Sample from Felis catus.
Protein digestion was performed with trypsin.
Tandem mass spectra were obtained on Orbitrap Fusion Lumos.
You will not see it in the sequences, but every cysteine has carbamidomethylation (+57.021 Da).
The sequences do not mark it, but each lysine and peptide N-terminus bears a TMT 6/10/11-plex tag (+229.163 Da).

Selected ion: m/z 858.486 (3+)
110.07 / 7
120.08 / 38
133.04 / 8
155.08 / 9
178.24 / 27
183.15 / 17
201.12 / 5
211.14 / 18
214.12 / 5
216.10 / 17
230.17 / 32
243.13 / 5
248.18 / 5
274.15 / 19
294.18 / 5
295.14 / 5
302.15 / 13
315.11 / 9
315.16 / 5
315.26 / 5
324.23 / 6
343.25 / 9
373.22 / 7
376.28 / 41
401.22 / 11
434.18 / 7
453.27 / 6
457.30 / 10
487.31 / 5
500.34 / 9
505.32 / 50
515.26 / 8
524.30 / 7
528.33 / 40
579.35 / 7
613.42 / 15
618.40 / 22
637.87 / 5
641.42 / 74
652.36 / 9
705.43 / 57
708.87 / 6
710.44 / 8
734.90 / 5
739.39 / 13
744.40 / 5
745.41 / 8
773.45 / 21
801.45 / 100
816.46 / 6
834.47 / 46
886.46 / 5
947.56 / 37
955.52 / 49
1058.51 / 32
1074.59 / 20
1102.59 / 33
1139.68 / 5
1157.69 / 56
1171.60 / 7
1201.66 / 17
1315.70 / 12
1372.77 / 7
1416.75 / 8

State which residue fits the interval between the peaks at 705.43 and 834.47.
The difference is 129.04, which corresponds to glutamate (E), residue mass 129.04.

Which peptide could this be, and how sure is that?
LNAICPGFVNTPILESIEK
Confidence: 0.99

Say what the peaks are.
376.28 is y1 +K, 505.32 is y2 +E, 618.40 is y3 +I, 705.43 is y4 +S, 834.47 is y5 +E, 947.56 is y6 +L, 1157.69 is y8 +PI, 579.35 is y8^2, 744.40 is y18^3, 343.25 is b1 +L, 457.30 is b2 +N, 528.33 is b3 +A, 641.42 is b4 +I, 801.45 is b5 +C, 955.52 is b7 +PG, 1102.59 is b8 +F, 1201.66 is b9 +V, 1315.70 is b10 +N, 1416.75 is b11 +T, 487.31 is y2-H2O, 816.46 is y5-H2O, 1139.68 is y8-H2O, 315.26 is a1, 500.34 is a3, 613.42 is a4, 773.45 is a5, 1074.59 is a8, 155.08 is internal PG, 183.15 is internal PI-CO, 201.12 is internal SI, 211.14 is internal PI, 214.12 is internal VN, 216.10 is internal NT, 243.13 is internal LE, 302.15 is internal PGF, 315.11 is internal CPG, 315.16 is internal VNT, 324.23 is internal PIL, 453.27 is internal PILE, 515.26 is internal PGFVN, 120.08 is F immonium, 133.04 is C(cam) immonium, 230.17 is whole tag